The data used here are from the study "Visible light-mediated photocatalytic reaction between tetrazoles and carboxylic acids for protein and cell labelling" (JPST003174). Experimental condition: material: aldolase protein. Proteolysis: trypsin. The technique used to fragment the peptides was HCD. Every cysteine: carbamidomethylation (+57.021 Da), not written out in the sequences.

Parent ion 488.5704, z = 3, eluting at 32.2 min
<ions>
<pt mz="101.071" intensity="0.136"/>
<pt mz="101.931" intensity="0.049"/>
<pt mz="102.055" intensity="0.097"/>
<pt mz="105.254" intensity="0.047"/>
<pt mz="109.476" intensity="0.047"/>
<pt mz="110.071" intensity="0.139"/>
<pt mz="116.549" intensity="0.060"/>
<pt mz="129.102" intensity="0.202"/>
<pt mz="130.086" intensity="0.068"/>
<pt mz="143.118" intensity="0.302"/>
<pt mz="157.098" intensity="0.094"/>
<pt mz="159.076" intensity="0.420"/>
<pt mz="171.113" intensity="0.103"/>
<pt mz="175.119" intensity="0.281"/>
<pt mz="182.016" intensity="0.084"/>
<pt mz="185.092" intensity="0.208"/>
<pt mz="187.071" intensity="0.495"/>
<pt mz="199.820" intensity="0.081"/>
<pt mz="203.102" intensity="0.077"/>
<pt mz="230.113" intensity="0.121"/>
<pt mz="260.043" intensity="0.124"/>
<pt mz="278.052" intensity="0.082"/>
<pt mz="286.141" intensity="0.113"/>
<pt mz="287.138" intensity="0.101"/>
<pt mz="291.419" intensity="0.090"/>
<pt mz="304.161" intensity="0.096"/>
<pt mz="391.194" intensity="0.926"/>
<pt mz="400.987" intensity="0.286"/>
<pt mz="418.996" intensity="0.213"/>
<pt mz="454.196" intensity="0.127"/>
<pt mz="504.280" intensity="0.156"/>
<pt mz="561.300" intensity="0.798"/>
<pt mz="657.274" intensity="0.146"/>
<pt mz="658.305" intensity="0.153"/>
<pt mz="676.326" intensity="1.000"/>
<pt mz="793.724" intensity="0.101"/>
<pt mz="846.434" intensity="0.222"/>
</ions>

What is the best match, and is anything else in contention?
GETTTQGLDGLSER
ID confidence: 99%
Close rivals: n/a

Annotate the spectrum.
  101.071 imm(Q)
  102.055 imm(E)
  143.118 GL-CO internal
  159.076 a2+
  171.113 GL internal
  175.119 y1+
  185.092 TT-H2O internal
  187.071 b2+
  203.102 TT internal
  230.113 TQ internal
  286.141 GLD internal
  287.138 y2-NH3+
  304.161 y2+
  391.194 y3+
  504.280 y4+
  561.300 y5+
  676.326 y6+
  846.434 y8+

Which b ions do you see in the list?
b2.

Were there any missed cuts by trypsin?
No missed sites.

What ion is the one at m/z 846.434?
The peak at m/z 846.434 is the ion y8+, which here means the last 8 residues (GLDGLSER), charge 1+.